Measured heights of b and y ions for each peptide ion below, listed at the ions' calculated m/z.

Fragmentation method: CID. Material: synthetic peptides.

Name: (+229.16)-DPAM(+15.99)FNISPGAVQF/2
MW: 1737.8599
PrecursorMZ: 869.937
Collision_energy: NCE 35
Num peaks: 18
294.145 40 y2
345.197 20 b1
393.213 20 y3
513.287 10 b3
618.325 799 y6
660.322 30 b4
705.357 599 y7
807.391 50 b5
818.441 30 y8
921.434 50 b6
932.484 30 y9
1034.518 829 b7
1079.552 20 y10
1121.550 999 b8
1226.587 10 y11
1346.661 80 b11
1394.677 20 y13
1445.730 190 b12

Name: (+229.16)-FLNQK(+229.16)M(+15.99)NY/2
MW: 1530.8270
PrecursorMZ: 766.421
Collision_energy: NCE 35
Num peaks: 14
377.239 310 b1
443.159 20 y3
490.323 250 b2
545.345 579 b5++
578.305 10 y7++
604.366 200 b3
618.862 290 b6++
675.884 999 b7++
732.424 150 b4
800.417 120 y4
928.476 80 y5
1042.519 260 y6
1089.682 70 b5
1155.603 260 y7

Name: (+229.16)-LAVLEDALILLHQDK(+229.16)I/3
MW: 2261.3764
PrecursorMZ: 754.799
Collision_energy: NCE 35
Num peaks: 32
245.184 15 y2++
343.254 73 b1
366.726 15 y4++
414.291 103 b2
435.256 118 y5++
489.360 132 y2
491.798 44 y6++
513.360 132 b3
548.340 59 y7++
604.387 206 y3
604.882 88 y8++
626.444 162 b4
661.424 132 y9++
696.942 220 y10++
732.445 999 y4
765.977 44 b12++
818.977 59 y12++
830.006 103 b13++
869.504 191 y5
870.513 176 b6
875.519 29 y13++
887.519 118 b14++
941.551 147 b7
960.572 103 y15++
982.588 118 y6
1054.635 191 b8
1066.148 44 b15++
1095.672 59 y7
1167.719 88 b9
1208.756 15 y8
1280.803 59 b10
1393.887 59 b11